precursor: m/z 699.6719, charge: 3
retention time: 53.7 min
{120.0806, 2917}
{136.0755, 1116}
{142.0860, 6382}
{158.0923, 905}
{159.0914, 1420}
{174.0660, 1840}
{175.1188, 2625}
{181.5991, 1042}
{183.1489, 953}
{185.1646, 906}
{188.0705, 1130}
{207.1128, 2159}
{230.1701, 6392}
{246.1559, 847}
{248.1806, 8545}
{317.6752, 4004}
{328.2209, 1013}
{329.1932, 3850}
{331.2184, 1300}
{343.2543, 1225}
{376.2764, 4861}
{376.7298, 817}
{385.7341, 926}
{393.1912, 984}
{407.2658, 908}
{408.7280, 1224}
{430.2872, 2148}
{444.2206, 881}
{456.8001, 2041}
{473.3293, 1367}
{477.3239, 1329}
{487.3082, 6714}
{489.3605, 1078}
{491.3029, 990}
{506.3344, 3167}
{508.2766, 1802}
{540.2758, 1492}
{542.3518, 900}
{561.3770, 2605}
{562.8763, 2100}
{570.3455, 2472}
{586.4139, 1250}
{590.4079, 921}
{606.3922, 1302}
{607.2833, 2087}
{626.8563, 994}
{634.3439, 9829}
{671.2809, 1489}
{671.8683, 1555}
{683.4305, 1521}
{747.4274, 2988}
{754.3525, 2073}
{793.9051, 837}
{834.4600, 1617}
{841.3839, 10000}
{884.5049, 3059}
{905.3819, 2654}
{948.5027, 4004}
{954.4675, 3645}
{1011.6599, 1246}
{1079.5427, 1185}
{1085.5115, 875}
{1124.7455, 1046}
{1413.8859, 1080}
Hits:
#1 [TMT6plex]-TVGM[Oxidation]LSNMISFYDM[Oxidation]AR | 0.99
Mods: a TMT 6/10/11-plex tag on the N-terminus, oxidation on M4 and oxidation on M14
Molecular formula: C87[13C]4H146N21[15N]O28S3
Calculated monoisotopic mass: 2095.9944 Da
Error: -0.2 ppm
Backbone bonds with an ion: 13 of 15
Protein: V-type proton ATPase catalytic subunit A (Atp6v1a, A0A1W2Q641)
Location: 583-598
Protein's organism: Rattus norvegicus
Stretches of unproven order: S10-F11, Y12-D13
Annotation: imm. F 120.08, imm. Y 136.08, y1-NH3+ 158.09, y1+ 175.12, tag ion 230.17, y2+ 246.16, y3-CH4SO+ 329.19, b1+ 331.22, y3+ 393.19, b2+ 430.29, y4-CH4SO+ 444.22, b3+ 487.31, b4-CH4SO+ 570.35, y5-CH4SO+ 607.28, b4+ 634.34, y5+ 671.28, b5-CH4SO+ 683.43, b5+ 747.43, y6-CH4SO+ 754.35, b6+ 834.46, y7-CH4SO+ 841.38, b7-CH4SO+ 884.50, y7+ 905.38, b7+ 948.50, y8-CH4SO+ 954.47, b8+ 1079.54, y9-CH4SO+ 1085.51

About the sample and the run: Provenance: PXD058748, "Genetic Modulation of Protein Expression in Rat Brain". The sample was taken from Rattus norvegicus. Conditions of this sample: material: whole brain. Digestion of the proteins employed trypsin. MS/MS on Orbitrap Fusion, fragmentation by HCD.